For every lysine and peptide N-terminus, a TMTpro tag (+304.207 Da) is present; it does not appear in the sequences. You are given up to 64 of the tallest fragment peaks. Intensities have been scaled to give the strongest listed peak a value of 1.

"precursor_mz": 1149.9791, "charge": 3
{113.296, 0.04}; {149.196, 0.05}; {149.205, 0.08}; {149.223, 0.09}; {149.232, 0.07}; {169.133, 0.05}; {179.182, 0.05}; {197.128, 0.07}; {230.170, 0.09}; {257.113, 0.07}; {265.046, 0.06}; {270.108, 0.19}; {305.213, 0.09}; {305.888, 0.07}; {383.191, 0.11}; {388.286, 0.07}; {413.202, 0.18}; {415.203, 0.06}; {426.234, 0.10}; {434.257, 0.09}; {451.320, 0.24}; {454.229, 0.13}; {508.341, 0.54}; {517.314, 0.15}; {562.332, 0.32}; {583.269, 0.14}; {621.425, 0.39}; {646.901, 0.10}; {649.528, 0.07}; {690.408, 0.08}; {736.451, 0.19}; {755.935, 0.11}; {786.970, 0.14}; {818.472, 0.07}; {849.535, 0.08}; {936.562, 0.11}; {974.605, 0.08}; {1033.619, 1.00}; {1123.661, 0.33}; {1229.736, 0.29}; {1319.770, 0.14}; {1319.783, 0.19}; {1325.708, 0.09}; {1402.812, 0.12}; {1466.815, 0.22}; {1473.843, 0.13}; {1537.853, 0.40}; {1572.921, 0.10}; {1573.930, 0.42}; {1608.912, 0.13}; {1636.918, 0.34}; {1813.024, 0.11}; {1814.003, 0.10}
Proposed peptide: EQKEPVM[Oxidation]AVPGDLAEPVPSLDLGK (0.99)
PTMs: oxidation on M7 | Error: +0.1 ppm | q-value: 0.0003 | Taxon: Mus musculus | Order not fixed by the main ion series: Q2-E4, P5-V6, P10-E15, P16-V17
Fragment ions: 169.133 -> int. PV-CO, 197.128 -> int. PV, 270.108 -> int. PGD, 305.213 -> intact tag, 383.191 -> int. PGDL, 413.202 -> int. PSLD, 415.203 -> int. PVM[Oxidation]A, 434.257 -> b_1, 451.320 -> y_1, 454.229 -> int. PGDLA, 508.341 -> y_2, 517.314 -> y_7++, 562.332 -> b_4++, 583.269 -> int. PGDLAE, 621.425 -> y_3, 690.408 -> int. QKE, 736.451 -> y_4, 849.535 -> y_5, 936.562 -> y_6, 1033.619 -> y_7, 1123.661 -> b_4, 1229.736 -> y_9, 1319.783 -> b_6, 1402.812 -> b_7-CH4SO, 1466.815 -> b_7, 1537.853 -> b_8, 1572.921 -> b_9-CH4SO, 1636.918 -> b_9

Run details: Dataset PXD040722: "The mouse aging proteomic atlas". Taxon: Mus musculus. Conditions of this sample: strain: C57BL/6J; genotype: wild type; mixed in run: ages 6, 15, 24 and 30 months. Enzymatic digestion was performed using trypsin. MS/MS acquired on Orbitrap Fusion Lumos.